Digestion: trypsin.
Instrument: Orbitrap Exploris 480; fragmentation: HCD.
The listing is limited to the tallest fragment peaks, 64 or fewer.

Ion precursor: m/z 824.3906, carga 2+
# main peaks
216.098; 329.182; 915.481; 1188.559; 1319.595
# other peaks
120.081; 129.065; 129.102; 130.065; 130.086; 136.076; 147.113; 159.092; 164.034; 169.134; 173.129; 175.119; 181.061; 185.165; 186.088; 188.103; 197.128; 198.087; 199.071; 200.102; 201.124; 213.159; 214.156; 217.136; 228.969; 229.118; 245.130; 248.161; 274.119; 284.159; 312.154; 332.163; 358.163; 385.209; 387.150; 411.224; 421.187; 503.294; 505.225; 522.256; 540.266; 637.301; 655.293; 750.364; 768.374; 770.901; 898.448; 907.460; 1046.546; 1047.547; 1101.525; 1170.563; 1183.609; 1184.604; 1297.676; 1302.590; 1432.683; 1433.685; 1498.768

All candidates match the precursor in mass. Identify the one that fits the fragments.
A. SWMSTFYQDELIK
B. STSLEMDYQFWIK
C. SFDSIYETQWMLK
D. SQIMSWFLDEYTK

(D)
The number of matched b and y ions is 2 for A, 1 for B, 1 for C and 12 for D.

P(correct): 99%
Explained peaks:
  120.081 imm. F
  129.102 y1-H2O+
  130.086 y1-NH3+
  136.076 imm. Y
  147.113 y1+
  159.092 imm. W
  188.103 a2+
  198.087 b2-H2O+
  199.071 b2-NH3+
  201.124 internal-LD-CO
  216.098 b2+
  217.136 internal-IM-CO
  229.118 internal-LD
  245.130 internal-IM
  248.161 y2+
  274.119 internal-SW
  312.154 b3-NH3+
  329.182 b3+
  332.163 internal-IMS
  358.163 internal-LDE
  411.224 y3+
  421.187 internal-SWF
  522.256 y4-H2O+
  540.266 y4+
  655.293 y5+
  750.364 y6-H2O+
  768.374 y6+
  1101.525 y8+
  1188.559 y9+
  1319.595 y10+
  1432.683 y11+
  1433.685 y11+ iso1